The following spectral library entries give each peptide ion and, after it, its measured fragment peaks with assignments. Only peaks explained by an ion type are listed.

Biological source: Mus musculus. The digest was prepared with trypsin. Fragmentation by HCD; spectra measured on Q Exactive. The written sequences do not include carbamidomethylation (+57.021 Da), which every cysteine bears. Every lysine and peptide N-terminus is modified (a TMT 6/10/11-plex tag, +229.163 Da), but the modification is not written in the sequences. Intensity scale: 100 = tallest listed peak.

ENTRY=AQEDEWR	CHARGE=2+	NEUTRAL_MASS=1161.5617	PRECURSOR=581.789
102.056 / 11 [immonium E]
112.087 / 12 [immonium R-17]
158.093 / 28 [y1-17]
159.092 / 51 [immonium W]
175.119 / 72 [y1]
230.170 / 49 [tag ion]
273.212 / 15 [a1]
301.208 / 29 [b1]
344.172 / 15 [y2-17]
361.198 / 100 [y2]
429.267 / 18 [b2]
472.231 / 8 [y3-18]
490.242 / 31 [y3]
530.314 / 8 [a3]
558.309 / 16 [b3]
673.336 / 82 [b4]
774.383 / 16 [a5]
802.379 / 34 [b5]
Probability: 99%

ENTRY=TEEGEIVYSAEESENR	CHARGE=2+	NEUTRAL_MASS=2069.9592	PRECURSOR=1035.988
136.076 / 12 [immonium Y]
175.119 / 35 [y1]
230.170 / 100 [tag ion]
272.136 / 37 [y2-17]
289.162 / 44 [y2]
303.222 / 27 [a1]
331.218 / 35 [b1]
432.266 / 12 [a2]
460.261 / 52 [b2]
505.236 / 31 [y4]
561.309 / 10 [a3]
589.301 / 22 [b3]
634.279 / 11 [y5]
646.323 / 22 [b4]
747.372 / 13 [a5]
775.365 / 59 [b5]
888.450 / 49 [b6]
987.518 / 30 [b7]
Probability: 99%

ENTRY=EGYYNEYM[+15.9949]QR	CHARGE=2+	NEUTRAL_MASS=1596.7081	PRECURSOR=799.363
112.087 / 8 [immonium R-17]
136.076 / 41 [immonium Y]
158.093 / 14 [y1-17]
175.119 / 39 [y1]
230.171 / 78 [tag ion]
286.151 / 34 [y2-17]
303.178 / 10 [y2]
331.218 / 28 [a1]
359.213 / 30 [b1]
416.235 / 22 [b2]
549.279 / 28 [y4-64]
551.305 / 23 [a3]
579.299 / 41 [b3]
714.367 / 10 [a4]
742.362 / 23 [b4]
767.362 / 80 [p-64^2+]
767.864 / 100 [p-64^2+ M+1]
856.406 / 27 [b5]
955.427 / 11 [y7-64]
957.451 / 16 [a6]
985.448 / 51 [b6]
1120.518 / 19 [a7]
1148.512 / 12 [b7]
1175.514 / 18 [y9-64]
Probability: 99%